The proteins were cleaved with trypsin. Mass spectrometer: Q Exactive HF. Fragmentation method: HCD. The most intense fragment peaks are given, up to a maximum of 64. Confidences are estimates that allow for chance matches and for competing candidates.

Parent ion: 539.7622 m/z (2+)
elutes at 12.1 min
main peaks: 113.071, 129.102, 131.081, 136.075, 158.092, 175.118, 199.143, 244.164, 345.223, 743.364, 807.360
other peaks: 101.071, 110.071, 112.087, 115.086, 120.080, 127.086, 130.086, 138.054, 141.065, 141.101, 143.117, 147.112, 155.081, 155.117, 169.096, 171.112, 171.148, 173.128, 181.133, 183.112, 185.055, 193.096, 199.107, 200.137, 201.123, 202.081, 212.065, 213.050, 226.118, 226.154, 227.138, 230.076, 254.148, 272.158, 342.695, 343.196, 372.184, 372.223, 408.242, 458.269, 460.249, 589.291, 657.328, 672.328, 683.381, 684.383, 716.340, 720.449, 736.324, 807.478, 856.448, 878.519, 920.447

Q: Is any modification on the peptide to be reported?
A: Yes, as follows: carbamidomethylation on the N-terminus and oxidation on M4.

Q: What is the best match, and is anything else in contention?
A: (+57.02)-TIAM(+15.99)EDGLR
Probability: 90%

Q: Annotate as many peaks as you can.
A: y_1 (175.118) | y_3 (345.223) | y_4 (460.249) | y_5 (589.291) | y_6 (736.324) | y_7 (807.360) | y_8 (920.447) | b_2 (272.158) | b_3 (343.196) | y_1-NH3 (158.092) | y_6-CH4SO (672.328) | y_7-CH4SO (743.364) | y_8-CH4SO (856.448) | b_2-H2O (254.148) | a_1 (131.081) | a_2 (244.164) | int GL-CO (143.117) | int GL (171.112) | R-NH3 immonium (112.087)

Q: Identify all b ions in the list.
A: b2 and b3.

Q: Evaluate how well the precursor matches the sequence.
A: Since the calculated m/z is 539.7635, the error works out to -2.4 ppm.